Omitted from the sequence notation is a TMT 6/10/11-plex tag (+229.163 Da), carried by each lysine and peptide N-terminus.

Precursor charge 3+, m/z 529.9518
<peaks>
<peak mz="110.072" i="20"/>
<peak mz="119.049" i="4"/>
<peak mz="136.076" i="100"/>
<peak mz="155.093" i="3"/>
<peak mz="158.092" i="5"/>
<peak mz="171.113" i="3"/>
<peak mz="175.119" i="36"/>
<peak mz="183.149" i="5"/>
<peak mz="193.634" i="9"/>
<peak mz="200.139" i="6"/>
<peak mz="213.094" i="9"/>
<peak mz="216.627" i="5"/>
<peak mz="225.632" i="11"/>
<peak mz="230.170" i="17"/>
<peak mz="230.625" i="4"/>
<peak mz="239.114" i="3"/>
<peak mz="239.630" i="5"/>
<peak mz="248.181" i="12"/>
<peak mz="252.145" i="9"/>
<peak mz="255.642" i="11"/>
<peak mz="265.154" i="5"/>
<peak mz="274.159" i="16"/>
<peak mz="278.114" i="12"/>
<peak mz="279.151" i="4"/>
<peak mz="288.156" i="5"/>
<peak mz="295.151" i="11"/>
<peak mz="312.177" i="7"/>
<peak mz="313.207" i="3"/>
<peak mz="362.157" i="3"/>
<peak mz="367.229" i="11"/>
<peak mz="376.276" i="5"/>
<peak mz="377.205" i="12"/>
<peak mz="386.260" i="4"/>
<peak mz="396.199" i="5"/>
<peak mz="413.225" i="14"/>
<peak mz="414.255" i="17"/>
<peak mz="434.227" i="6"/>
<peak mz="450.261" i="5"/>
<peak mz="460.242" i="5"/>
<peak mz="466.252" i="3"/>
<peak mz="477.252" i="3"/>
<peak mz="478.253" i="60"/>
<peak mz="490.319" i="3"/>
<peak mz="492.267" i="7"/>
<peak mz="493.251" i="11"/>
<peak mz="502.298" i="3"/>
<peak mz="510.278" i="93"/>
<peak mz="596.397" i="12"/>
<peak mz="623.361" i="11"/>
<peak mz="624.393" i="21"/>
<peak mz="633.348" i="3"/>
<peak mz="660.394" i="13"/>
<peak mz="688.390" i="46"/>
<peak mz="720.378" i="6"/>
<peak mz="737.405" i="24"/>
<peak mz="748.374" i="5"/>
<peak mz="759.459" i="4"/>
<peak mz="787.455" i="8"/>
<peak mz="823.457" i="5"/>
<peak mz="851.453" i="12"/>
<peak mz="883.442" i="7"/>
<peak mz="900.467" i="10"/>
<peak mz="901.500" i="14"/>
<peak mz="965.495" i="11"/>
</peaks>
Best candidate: M(ox)TPLYNLPTHR
Est. probability: 99%
Mass error: -6.7 ppm | Organism: Equus caballus | Measured neutral mass: 1586.834 Da
Ions assigned: imm H (110.072), imm Y (136.076), y1-NH3 (158.092), y1 (175.119), whole tag (230.170), int. TH (239.114), y4++ (255.642), int. YN (278.114), y2-NH3 (295.151), y2 (312.177), b1 (377.205), y3-NH3 (396.199), y3 (413.225), b2-CH4SO (414.255), a2 (450.261), b2-H2O (460.242), b2 (478.253), y4-H2O (492.267), y4-NH3 (493.251), y4 (510.278), y5 (623.361), b4-CH4SO (624.393), a4 (660.394), b4 (688.390), y6-NH3 (720.378), y6 (737.405), b5-CH4SO (787.455), a5 (823.457), b5 (851.453), y7-NH3 (883.442), y7 (900.467), b6-CH4SO (901.500), b6 (965.495)

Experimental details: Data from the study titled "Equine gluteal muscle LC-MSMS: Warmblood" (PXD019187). Sample organism: Equus caballus. Experimental condition: strain: Warmblood; material: gluteus medius muscle; mixed groups: myofibrillar myopathy and control horses in one TMT10 set; extract: RIPA buffer protein extract, tryptic peptides. enzyme=trypsin. Which instrument? Q Exactive HF.